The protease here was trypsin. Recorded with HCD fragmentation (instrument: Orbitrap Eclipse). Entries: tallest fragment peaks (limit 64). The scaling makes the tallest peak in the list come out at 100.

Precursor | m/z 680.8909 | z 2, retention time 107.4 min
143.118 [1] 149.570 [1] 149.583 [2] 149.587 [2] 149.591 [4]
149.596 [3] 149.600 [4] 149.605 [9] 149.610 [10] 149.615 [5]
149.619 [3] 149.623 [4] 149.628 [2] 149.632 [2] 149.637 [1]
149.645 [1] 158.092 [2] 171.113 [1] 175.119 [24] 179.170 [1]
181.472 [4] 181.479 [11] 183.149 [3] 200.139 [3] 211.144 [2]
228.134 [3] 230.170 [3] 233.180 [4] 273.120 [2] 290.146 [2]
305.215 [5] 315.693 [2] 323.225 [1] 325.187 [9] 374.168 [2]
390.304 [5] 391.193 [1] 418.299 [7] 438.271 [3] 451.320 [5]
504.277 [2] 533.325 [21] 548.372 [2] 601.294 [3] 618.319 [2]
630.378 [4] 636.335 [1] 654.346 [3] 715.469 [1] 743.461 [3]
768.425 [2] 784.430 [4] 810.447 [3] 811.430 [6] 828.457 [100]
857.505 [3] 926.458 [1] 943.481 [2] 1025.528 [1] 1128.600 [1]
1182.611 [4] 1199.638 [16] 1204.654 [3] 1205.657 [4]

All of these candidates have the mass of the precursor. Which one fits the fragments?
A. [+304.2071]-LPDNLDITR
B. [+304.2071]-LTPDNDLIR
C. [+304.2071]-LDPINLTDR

The peptide is [+304.2071]-LDPINLTDR (C). How many b and y ions does each candidate match? 6 for A, 3 for B and 12 for C.

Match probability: 99%
Explained peaks: 158.092 -> y1-NH3 | 175.119 -> y1 | 183.149 -> PI-CO internal | 200.139 -> IN-CO internal | 211.144 -> PI internal | 228.134 -> IN internal | 273.120 -> y2-NH3 | 290.146 -> y2 | 305.215 -> tag ion | 325.187 -> PIN internal | 374.168 -> y3-NH3 | 390.304 -> a1 | 391.193 -> y3 | 418.299 -> b1 | 438.271 -> PINL internal | 504.277 -> y4 | 533.325 -> b2 | 601.294 -> y5-NH3 | 618.319 -> y5 | 630.378 -> b3 | 654.346 -> PINLTD internal | 715.469 -> a4 | 743.461 -> b4 | 810.447 -> y7-H2O | 811.430 -> y7-NH3 | 828.457 -> y7 | 857.505 -> b5 | 926.458 -> y8-NH3 | 943.481 -> y8